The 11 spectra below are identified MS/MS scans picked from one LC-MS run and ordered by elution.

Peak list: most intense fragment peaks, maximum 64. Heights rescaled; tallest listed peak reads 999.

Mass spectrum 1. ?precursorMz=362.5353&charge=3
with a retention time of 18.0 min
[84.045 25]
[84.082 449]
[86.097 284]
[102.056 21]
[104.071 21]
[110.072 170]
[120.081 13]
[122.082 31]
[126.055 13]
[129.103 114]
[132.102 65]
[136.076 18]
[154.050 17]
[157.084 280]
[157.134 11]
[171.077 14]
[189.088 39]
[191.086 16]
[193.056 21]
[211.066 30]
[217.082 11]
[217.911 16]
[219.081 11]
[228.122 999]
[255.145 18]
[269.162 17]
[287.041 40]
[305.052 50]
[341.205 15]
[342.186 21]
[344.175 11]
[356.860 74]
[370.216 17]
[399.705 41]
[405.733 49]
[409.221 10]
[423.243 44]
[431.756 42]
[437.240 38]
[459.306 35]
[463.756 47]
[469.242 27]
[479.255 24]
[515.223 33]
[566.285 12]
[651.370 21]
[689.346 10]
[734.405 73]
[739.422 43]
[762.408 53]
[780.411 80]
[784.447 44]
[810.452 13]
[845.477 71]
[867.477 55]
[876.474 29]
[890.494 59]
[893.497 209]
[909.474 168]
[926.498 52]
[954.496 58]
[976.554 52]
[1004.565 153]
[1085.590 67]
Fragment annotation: 84.082 = Imm-K-NH3 | 86.097 = Imm-L/I | 893.497 = y8-CH4SO | 110.072 = Imm-H | 356.860 = precursor-NH3+++ | 1085.590 = precursor | 132.102 = y1 | 890.494 = b8-CH4SO | 954.496 = b8 | 926.498 = a8 | 405.733 = y7++ | 739.422 = y6 | 469.242 = b8-NH3++ | 84.045 = Imm-Q-NH3 | 479.255 = y8++ | 370.216 = y6++ | 269.162 = y2 | 341.205 = precursor-CH4SO+++ | 810.452 = y7 | 409.221 = b7++
Best hit: KM[Oxidation]ASVRQHL (0.98)
Source protein: Nucleoprotein TPR (TPR, P12270) | Precursor neutral mass: 1084.584 Da | Order not fixed by the main ion series: S4-Q7

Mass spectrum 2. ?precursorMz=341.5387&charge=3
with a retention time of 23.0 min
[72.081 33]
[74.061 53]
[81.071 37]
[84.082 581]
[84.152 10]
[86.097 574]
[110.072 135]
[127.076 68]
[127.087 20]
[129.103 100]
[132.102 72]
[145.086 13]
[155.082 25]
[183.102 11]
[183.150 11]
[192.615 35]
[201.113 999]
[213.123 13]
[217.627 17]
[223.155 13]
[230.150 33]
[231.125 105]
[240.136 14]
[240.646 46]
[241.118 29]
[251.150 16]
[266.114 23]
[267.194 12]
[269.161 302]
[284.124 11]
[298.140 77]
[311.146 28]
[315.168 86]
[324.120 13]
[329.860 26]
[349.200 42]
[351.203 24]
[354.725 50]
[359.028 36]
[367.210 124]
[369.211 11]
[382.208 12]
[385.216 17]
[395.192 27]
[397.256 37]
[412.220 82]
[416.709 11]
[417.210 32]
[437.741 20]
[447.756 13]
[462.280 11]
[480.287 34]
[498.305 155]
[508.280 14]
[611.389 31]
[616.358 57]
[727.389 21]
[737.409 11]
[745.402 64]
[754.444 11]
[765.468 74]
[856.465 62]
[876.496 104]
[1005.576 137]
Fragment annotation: 84.082 = Imm-K-NH3 | 86.097 = Imm-L/I | 269.161 = y2 | 498.305 = y4 | 110.072 = Imm-H | 367.210 = int(TKH) | 876.496 = y8-H2O | 315.168 = b3 | 412.220 = b4 | 298.140 = b3-NH3 | 765.468 = y7 | 132.102 = y1 | 74.061 = Imm-T | 354.725 = y6++ | 349.200 = int(TKH-H2O) | 397.256 = y3 | 230.150 = a2 | 611.389 = y5 | 241.118 = b2-NH3 | 395.192 = b4-NH3 | 155.082 = int(GP) | 266.114 = int(EGP-H2O) | 437.741 = b8-NH3++ | 127.087 = int(GP-CO) | 251.150 = y2-H2O | 240.136 = b2-H2O | 508.280 = b5-NH3 | 447.756 = y8++ | 754.444 = b7 | 284.124 = int(EGP) | 369.211 = b7-NH3++
Best hit: KEGPITKHI (0.99)
Source protein: AT-rich interactive domain-containing protein 2 (ARID2, Q68CP9) | Precursor neutral mass: 1021.594 Da | Order not fixed by the main ion series: none

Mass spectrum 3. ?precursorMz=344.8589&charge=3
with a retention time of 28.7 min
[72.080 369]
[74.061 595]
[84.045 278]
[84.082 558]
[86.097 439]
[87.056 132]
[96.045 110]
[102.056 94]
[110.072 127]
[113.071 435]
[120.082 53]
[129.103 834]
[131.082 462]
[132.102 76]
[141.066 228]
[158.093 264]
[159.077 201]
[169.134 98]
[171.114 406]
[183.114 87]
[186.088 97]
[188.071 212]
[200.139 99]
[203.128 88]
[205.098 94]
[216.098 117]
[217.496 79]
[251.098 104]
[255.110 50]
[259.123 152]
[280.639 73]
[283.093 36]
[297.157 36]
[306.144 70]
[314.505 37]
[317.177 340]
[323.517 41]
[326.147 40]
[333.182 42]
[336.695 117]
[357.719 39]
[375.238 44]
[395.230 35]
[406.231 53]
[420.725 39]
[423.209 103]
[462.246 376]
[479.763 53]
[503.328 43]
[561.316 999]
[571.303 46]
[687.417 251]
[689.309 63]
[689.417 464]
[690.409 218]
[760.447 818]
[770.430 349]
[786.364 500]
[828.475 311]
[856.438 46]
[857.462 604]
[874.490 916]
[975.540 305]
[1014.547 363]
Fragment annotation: 561.316 = y4 | 874.490 = y7 | 760.447 = y6 | 857.462 = y7-NH3 | 74.061 = Imm-T | 84.082 = Imm-K-NH3 | 689.417 = y5 | 131.082 = a2 | 462.246 = y3 | 72.080 = Imm-V | 828.475 = b8 | 975.540 = y8 | 158.093 = int(NA-CO) | 141.066 = b2-H2O | 159.077 = b2 | 87.056 = Imm-N | 216.098 = int(TN) | 336.695 = y5-NH3++ | 200.139 = int(AK) | 186.088 = int(NA) | 205.098 = y1 | 306.144 = y2 | 479.763 = y8-NH3++ | 255.110 = b3-H2O | 326.147 = b4-H2O
Best hit: GTNAKVRTW (0.99)
Source protein: Integrator complex subunit 2 (INTS2, Q9H0H0) | Precursor neutral mass: 1031.555 Da | Order not fixed by the main ion series: none

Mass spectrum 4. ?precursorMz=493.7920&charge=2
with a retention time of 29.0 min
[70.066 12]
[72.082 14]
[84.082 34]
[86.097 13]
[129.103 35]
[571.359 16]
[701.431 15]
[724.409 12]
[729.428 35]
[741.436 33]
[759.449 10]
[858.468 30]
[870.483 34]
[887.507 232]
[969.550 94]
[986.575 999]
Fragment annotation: 986.575 = precursor | 741.436 = b6 | 701.431 = y6 | 72.082 = Imm-V | 86.097 = Imm-L/I | 724.409 = b6-NH3
Best hit: RELVSRQV (0.90)
Source protein: Prohibitin 1 (PHB1, P35232) | Precursor neutral mass: 985.569 Da | Order not fixed by the main ion series: R1-E2, L3-R6, Q7-V8

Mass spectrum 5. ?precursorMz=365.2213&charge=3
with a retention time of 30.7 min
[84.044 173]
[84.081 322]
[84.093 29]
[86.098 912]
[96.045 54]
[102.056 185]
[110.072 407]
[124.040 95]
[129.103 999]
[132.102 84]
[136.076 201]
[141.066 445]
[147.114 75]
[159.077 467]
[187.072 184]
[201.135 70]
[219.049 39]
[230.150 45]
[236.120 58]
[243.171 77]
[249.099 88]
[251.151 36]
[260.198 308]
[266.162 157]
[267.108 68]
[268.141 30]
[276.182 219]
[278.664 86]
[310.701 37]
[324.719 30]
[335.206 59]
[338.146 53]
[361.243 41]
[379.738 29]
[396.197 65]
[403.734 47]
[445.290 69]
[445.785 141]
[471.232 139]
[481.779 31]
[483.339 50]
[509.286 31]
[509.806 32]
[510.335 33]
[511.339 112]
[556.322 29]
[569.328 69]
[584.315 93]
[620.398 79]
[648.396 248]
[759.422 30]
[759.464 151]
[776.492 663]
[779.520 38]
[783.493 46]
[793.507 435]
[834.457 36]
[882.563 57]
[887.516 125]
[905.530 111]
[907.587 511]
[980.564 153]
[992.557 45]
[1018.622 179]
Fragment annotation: 86.098 = Imm-L/I | 907.587 = y7 | 159.077 = a2 | 110.072 = Imm-H | 84.081 = Imm-K-NH3 | 260.198 = y2 | 102.056 = Imm-E | 187.072 = b2 | 1018.622 = y8-H2O | 84.044 = Imm-E-H2O | 445.785 = y7-NH3++ | 471.232 = b4 | 511.339 = int(QRLI) | 584.315 = b5 | 132.102 = y1 | 243.171 = y2-NH3 | 236.120 = b4++ | 779.520 = y6 | 834.457 = b7 | 510.335 = y4 | 509.806 = y8-H2O++ | 481.779 = b8++ | 556.322 = a5
Best hit: GEQRLIHKI (0.99)
Source protein: Inhibitor of nuclear factor kappa-B kinase subunit beta (IKBKB, O14920) | Precursor neutral mass: 1092.642 Da | Order not fixed by the main ion series: G1-E2, I6-H7

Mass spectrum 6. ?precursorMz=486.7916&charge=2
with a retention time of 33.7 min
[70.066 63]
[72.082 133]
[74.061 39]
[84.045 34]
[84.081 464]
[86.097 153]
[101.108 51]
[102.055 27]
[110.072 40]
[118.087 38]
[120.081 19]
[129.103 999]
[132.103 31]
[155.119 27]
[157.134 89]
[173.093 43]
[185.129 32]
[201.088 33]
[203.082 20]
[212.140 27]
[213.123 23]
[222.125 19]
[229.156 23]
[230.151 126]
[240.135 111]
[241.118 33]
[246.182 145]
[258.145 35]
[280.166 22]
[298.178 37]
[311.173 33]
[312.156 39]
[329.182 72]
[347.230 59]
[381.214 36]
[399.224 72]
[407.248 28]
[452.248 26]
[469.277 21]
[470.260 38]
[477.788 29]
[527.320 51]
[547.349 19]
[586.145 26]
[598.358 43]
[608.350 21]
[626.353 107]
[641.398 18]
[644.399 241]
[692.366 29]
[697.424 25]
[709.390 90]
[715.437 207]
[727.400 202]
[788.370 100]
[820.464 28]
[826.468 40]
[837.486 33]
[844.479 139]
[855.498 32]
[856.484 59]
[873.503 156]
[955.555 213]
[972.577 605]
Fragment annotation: 972.577 = precursor | 84.081 = Imm-K-NH3 | 644.399 = y6 | 715.437 = y7 | 727.400 = b7 | 86.097 = Imm-L/I | 246.182 = y2 | 844.479 = y8 | 72.082 = Imm-V | 230.151 = a2 | 240.135 = b2-H2O | 626.353 = b6 | 709.390 = b7-H2O | 399.224 = int(PSLT) | 329.182 = b3 | 70.066 = Imm-P | 347.230 = y3 | 527.320 = int(PSLTK) | 101.108 = a1 | 598.358 = a6 | 826.468 = y8-H2O | 74.061 = Imm-T | 312.156 = b3-NH3 | 118.087 = y1 | 298.178 = int(PSL) | 258.145 = b2 | 84.045 = Imm-E-H2O | 837.486 = b8-H2O | 241.118 = b2-NH3 | 311.173 = b3-H2O | 855.498 = b8 | 477.788 = precursor-H2O++ | 102.055 = Imm-E | 697.424 = y7-H2O | 229.156 = y2-NH3 | 280.166 = int(PSL-H2O) | 547.349 = y5
Best hit: KEAPSLTKV (0.99)
Source protein: Rho GTPase-activating protein 21 (ARHGAP21, Q5T5U3) | Precursor neutral mass: 971.569 Da | Order not fixed by the main ion series: S5-L6

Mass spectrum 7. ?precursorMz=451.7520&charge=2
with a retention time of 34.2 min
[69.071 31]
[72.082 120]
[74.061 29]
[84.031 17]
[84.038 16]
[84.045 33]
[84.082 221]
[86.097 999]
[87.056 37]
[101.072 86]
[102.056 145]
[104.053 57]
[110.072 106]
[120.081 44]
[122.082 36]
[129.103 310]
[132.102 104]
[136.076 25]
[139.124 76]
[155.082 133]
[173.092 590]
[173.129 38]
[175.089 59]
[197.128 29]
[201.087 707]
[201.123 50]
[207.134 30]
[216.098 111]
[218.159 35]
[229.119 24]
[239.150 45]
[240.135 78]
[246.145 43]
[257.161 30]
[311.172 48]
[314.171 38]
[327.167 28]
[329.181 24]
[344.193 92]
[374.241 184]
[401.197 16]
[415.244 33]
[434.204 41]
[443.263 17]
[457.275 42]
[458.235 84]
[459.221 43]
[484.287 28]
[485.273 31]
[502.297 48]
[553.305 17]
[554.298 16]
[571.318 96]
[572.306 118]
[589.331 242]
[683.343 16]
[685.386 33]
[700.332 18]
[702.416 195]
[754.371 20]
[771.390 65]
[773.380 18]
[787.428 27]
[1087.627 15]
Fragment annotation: 86.097 = Imm-L/I | 201.087 = b2 | 173.092 = a2 | 589.331 = y5 | 84.082 = Imm-K-NH3 | 702.416 = y6 | 374.241 = y3 | 102.056 = Imm-E | 572.306 = y5-NH3 | 216.098 = int(SQ) | 132.102 = y1 | 571.318 = y5-H2O | 344.193 = int(SQK) | 101.072 = Imm-Q | 458.235 = int(SQKN) | 771.390 = b7 | 201.123 = int(IS) | 502.297 = y4 | 246.145 = y2 | 457.275 = int(ISQK) | 314.171 = b3 | 173.129 = int(IS-CO) | 87.056 = Imm-N | 685.386 = y6-NH3 | 84.045 = Imm-E-H2O | 485.273 = y4-NH3 | 257.161 = int(QK) | 484.287 = y4-H2O | 229.119 = y2-NH3 | 329.181 = b6++ | 754.371 = b7-NH3 | 401.197 = b4
Best hit: AEISQKNI (0.99)
Source protein: Vacuolar protein sorting-associated protein 41 homolog (VPS41, P49754) | Precursor neutral mass: 901.489 Da | Order not fixed by the main ion series: A1-E2

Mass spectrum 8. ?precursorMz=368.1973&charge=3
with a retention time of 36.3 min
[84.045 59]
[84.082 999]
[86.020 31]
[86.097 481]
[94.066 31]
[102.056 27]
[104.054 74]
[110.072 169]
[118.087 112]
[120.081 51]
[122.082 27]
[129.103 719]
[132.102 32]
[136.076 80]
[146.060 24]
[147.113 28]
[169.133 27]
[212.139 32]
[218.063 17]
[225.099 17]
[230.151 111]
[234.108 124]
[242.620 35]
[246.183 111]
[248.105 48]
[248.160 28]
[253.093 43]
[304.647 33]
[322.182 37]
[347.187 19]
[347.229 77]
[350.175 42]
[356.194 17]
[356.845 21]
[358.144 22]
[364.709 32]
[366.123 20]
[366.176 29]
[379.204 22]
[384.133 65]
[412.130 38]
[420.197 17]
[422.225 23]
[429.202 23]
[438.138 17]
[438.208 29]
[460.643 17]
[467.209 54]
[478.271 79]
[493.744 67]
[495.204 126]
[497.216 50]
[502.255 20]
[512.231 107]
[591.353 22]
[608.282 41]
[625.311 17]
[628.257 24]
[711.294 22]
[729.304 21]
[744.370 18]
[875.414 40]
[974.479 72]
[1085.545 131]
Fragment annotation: 84.082 = Imm-K-NH3 | 86.097 = Imm-L/I | 110.072 = Imm-H | 495.204 = b4-NH3 | 118.087 = y1 | 246.183 = y2 | 512.231 = b4 | 478.271 = y4 | 347.229 = y3 | 104.054 = Imm-M | 974.479 = y8 | 384.133 = int(MDH) | 497.216 = int(MDHL) | 248.105 = b4-NH3++ | 608.282 = b5-NH3 | 304.647 = b5-NH3++ | 364.709 = y6++ | 366.176 = int(DHL) | 429.202 = b7++ | 422.225 = y7++ | 591.353 = y5 | 358.144 = b3-NH3 | 356.194 = y6-NH3++ | 420.197 = b7-H2O++ | 625.311 = b5
Best hit: KMDHLMTKV (0.99)
Source protein: FK506-binding protein 15 (FKBP15, Q5T1M5) | Precursor neutral mass: 1101.570 Da | Order not fixed by the main ion series: none

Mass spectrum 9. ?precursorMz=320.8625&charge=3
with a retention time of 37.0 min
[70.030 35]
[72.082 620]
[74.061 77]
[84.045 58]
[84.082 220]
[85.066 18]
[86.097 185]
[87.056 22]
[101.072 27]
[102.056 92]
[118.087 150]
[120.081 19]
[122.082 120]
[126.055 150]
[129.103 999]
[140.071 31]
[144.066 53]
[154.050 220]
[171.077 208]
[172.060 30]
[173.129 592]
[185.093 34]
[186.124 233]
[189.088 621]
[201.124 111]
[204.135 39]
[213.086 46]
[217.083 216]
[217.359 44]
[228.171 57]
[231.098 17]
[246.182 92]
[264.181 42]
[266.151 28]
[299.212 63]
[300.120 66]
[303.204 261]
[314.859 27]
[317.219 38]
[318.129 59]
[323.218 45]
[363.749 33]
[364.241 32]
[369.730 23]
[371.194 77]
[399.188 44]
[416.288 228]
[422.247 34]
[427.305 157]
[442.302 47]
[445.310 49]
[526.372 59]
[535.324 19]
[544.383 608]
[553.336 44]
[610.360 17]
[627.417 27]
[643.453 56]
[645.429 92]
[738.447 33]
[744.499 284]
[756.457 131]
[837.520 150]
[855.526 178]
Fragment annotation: 189.088 = a2 | 72.082 = Imm-V | 544.383 = y5 | 173.129 = int(TV-CO) | 744.499 = y7 | 303.204 = y3 | 186.124 = int(GK) | 416.288 = y4 | 84.082 = Imm-K-NH3 | 217.083 = b2 | 86.097 = Imm-L/I | 855.526 = y8-H2O | 427.305 = int(KIGK) | 118.087 = y1 | 201.124 = int(TV) | 102.056 = Imm-E | 246.182 = y2 | 74.061 = Imm-T | 300.120 = b3-H2O | 318.129 = b3 | 84.045 = Imm-E-H2O | 228.171 = y2-H2O | 643.453 = y6 | 442.302 = int(TVKI) | 213.086 = int(ET-H2O) | 399.188 = b4-H2O | 264.181 = y5-NH3++ | 422.247 = b8++ | 363.749 = y7-H2O++ | 364.241 = y7-NH3++ | 314.859 = precursor-H2O+++ | 231.098 = int(ET)
Best hit: SETVKIGKV (0.99)
Source protein: Thioredoxin domain-containing protein 5 (TXNDC5, Q8NBS9) | Precursor neutral mass: 959.566 Da | Order not fixed by the main ion series: S1-E2

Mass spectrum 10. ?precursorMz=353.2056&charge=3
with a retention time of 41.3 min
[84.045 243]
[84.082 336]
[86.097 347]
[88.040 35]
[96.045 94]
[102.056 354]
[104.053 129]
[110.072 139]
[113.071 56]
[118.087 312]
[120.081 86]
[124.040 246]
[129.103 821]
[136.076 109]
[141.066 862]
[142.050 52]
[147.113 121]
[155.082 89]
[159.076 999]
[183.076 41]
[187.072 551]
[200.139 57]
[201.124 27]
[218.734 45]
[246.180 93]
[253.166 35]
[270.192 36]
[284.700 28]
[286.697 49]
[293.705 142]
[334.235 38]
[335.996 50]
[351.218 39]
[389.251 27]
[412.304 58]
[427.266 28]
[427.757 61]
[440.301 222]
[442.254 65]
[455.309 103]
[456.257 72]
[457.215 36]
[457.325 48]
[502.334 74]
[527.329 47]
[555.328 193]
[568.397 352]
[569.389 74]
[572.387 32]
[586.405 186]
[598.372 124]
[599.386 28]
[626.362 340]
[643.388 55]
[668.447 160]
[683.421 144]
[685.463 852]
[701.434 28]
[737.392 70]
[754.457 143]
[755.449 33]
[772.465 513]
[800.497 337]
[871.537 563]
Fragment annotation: 159.076 = a2 | 685.463 = y6 | 871.537 = y8 | 187.072 = b2 | 102.056 = Imm-E | 86.097 = Imm-L/I | 800.497 = y7 | 84.082 = Imm-K-NH3 | 118.087 = y1 | 84.045 = Imm-E-H2O | 668.447 = y6-NH3 | 455.309 = int(RVAK) | 246.180 = y2 | 456.257 = int(ADIR) | 427.757 = y8-NH3++ | 286.697 = y5++ | 88.040 = Imm-D | 572.387 = y5 | 427.266 = y8-H2O++
Best hit: GEADIRVAKV (0.99)
Source protein: Very long chain fatty acid elongase 2 (ELOVL2, Q9NXB9) | Precursor neutral mass: 1056.595 Da | Order not fixed by the main ion series: G1-E2, R6-A8

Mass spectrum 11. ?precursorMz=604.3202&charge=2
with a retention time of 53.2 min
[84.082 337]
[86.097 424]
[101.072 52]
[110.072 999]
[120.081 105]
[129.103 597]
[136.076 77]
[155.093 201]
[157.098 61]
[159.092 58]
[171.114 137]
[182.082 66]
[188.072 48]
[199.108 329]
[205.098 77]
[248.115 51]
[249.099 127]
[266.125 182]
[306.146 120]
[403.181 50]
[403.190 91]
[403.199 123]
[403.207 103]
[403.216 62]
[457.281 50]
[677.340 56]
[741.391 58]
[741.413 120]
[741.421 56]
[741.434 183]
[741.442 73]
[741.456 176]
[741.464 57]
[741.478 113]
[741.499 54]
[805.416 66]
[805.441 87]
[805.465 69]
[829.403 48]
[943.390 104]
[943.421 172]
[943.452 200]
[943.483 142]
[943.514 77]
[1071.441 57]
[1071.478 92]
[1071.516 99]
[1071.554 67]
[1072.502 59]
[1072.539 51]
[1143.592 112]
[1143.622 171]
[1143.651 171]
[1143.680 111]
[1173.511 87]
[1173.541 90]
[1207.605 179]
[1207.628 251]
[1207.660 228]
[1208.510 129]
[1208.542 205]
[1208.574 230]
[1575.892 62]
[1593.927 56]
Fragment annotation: 86.097 = Imm-L/I | 84.082 = Imm-K-NH3 | 1207.628 = precursor | 741.434 = y6 | 403.199 = y3 | 306.146 = y2 | 403.207 = b3-CH4SO | 805.441 = b6 | 136.076 = Imm-Y | 205.098 = y1 | 741.442 = b6-CH4SO | 159.092 = Imm-W | 677.340 = b5
Best hit: RM[Oxidation]YPLKPTW (0.90)
Source protein: Sodium/potassium-transporting ATPase subunit alpha-1 (ATP1A1, P05023) | Precursor neutral mass: 1206.626 Da | Order not fixed by the main ion series: R1-Y3, P4-L5

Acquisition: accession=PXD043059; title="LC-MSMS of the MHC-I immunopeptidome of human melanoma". Sample source (organism): Homo sapiens. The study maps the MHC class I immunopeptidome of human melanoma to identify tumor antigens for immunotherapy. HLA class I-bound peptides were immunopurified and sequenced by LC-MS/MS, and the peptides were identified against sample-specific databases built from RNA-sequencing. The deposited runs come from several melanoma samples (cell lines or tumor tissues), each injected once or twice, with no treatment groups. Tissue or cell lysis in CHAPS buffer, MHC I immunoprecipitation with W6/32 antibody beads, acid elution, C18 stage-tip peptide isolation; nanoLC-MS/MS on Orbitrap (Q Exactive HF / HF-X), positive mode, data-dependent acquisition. Experimental condition: extract: MHC class I immunoprecipitated peptides. Enzyme field: none; sample not digested.